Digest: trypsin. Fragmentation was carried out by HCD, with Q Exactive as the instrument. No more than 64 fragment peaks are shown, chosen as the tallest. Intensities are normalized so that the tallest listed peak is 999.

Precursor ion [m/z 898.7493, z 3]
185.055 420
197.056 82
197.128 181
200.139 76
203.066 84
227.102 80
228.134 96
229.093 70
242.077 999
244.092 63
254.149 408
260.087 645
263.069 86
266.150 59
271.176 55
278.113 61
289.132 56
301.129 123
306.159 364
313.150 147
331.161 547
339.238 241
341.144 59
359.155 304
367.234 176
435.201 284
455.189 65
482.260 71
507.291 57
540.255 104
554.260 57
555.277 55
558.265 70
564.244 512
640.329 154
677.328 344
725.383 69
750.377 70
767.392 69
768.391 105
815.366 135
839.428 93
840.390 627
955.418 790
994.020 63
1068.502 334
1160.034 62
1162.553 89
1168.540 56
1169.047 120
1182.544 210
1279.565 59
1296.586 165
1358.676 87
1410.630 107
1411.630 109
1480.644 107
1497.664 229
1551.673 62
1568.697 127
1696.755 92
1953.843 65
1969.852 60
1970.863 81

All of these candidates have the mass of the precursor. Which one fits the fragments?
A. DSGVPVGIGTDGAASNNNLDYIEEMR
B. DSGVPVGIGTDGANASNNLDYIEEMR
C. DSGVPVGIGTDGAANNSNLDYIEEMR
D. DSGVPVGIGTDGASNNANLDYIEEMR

A fits best. Count the b and y ions that match: 20 for A, 18 for B, 18 for C and 17 for D.

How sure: 99%
Fragment annotation: 185.055 is b2-H2O+; 197.128 is int. VP; 200.139 is int. NL-CO; 203.066 is b2+; 228.134 is int. NL; 229.093 is int. NN; 242.077 is b3-H2O+; 244.092 is int. DGA; 254.149 is int. GVP; 260.087 is b3+; 289.132 is y2-NH3+; 306.159 is y2+; 331.161 is a4+; 341.144 is b4-H2O+; 359.155 is b4+; 367.234 is int. PVGI; 435.201 is y3+; 555.277 is b6+; 564.244 is y4+; 677.328 is y5+; 725.383 is b8+; 840.390 is y6+; 955.418 is y7+; 1068.502 is y8+; 1160.034 is y22-NH3++; 1168.540 is y22++; 1169.047 is y22++ M+1; 1182.544 is y9+; 1279.565 is y10-NH3+; 1296.586 is y10+; 1410.630 is y11+; 1411.630 is y11+ M+1; 1480.644 is y12-NH3+; 1497.664 is y12+; 1551.673 is y13-NH3+; 1568.697 is y13+; 1696.755 is y15+; 1969.852 is y18+; 1970.863 is y18+ M+1